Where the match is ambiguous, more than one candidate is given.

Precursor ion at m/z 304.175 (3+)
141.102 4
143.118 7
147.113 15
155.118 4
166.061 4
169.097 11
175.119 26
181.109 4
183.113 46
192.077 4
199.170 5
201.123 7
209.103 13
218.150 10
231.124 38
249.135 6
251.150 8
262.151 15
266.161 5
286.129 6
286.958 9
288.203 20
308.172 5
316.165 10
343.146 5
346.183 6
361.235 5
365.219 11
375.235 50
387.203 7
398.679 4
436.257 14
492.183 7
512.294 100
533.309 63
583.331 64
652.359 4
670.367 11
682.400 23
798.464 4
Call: EVVAHLSR
How sure: 0.99
Calculated mass: 909.5032 Da | Cleavages seen: 6 of 7 | From protein: Immunoglobulin superfamily member 3 (Igsf3, Q6ZQA6) | Measured neutral mass: 909.503 Da
Interpreted peaks:
141.102 4 ?
143.118 7 ?
147.113 15 ?
155.118 4 ?
166.061 4 ?
169.097 11 ?
175.119 26 y1+
181.109 4 internal-AH-CO
183.113 46 ?
192.077 4 ?
199.170 5 ?
201.123 7 a2+
209.103 13 internal-AH
218.150 10 ?
231.124 38 ?
249.135 6 ?
251.150 8 internal-HL
262.151 15 y2+
266.161 5 ?
286.129 6 ?
286.958 9 ?
288.203 20 ?
308.172 5 internal-VAH
316.165 10 ?
343.146 5 ?
346.183 6 ?
361.235 5 ?
365.219 11 ?
375.235 50 y3+
387.203 7 ?
398.679 4 ?
436.257 14 ?
492.183 7 ?
512.294 100 y4+
533.309 63 ?
583.331 64 y5+
652.359 4 ?
670.367 11 ?
682.400 23 y6+
798.464 4 ?

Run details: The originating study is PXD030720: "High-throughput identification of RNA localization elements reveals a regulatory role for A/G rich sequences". Material from Mus musculus was analysed. Sample details: material: RNA pull-down eluate from differentiated neuronal cell lysate; extract: desthiobiotinylated RNA affinity purification. Proteins were subjected to digestion with trypsin. Source instrument: Q Exactive HF. Fragments with a clear isotope pattern were recalculated as singly charged ions.